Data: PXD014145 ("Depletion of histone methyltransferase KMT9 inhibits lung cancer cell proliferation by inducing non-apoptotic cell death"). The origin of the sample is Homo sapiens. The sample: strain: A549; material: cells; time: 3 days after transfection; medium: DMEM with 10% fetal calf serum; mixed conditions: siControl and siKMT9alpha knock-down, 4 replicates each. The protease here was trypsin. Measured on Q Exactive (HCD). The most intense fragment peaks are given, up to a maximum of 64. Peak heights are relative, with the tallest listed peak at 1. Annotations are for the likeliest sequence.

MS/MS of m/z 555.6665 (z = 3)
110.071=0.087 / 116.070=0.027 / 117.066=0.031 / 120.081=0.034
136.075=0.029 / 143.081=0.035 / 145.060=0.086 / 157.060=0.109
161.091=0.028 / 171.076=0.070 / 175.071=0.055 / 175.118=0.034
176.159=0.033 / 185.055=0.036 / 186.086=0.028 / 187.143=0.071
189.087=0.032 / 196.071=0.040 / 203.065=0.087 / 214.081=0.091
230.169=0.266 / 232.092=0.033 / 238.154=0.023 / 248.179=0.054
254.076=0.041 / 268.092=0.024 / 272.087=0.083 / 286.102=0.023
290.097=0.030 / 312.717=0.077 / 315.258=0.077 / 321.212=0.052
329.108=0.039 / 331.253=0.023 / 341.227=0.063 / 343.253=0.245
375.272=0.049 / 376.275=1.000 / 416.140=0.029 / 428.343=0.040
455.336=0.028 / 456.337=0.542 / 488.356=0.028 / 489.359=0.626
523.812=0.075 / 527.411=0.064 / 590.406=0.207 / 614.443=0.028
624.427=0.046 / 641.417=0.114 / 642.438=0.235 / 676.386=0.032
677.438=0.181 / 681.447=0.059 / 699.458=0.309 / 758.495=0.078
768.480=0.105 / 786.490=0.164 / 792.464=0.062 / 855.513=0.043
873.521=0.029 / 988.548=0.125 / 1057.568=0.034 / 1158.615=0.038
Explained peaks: 117.066 internal SG-CO; 145.060 internal SG; 157.060 internal SS-H2O; 161.091 internal ST-CO; 171.076 internal ST-H2O; 175.071 internal SS; 185.055 internal SD-H2O; 189.087 internal ST; 203.065 internal SD; 214.081 internal SGS-H2O; 230.169 whole tag; 232.092 internal SGS; 272.087 internal SSD-H2O; 290.097 internal SSD; 315.258 a1; 343.253 b1; 376.275 y1; 428.343 a2; 456.337 b2; 489.359 y2; 527.411 a3; 590.406 y3; 614.443 a4; 624.427 b4-H2O; 642.438 b4; 677.438 y4; 681.447 b5-H2O; 699.458 b5; 758.495 a6; 768.480 b6-H2O; 786.490 b6; 792.464 y5; 855.513 b7-H2O; 873.521 b7; 988.548 b8; 1057.568 b9-H2O; 1158.615 b10-H2O
Putative peptide: [TMT6plex]-LLVSGSSDSTLK[TMT6plex] 0.99
Chemical formula: C67[13C]8H131N15[15N]2O24; Share of listed intensity explained: 82%; From protein: Notchless protein homolog 1 (NLE1, Q9NVX2); Residues: 428-439; Taxon: Homo sapiens; Precursor neutral mass: 1663.978 Da; Residues the ladder does not order: V3-S4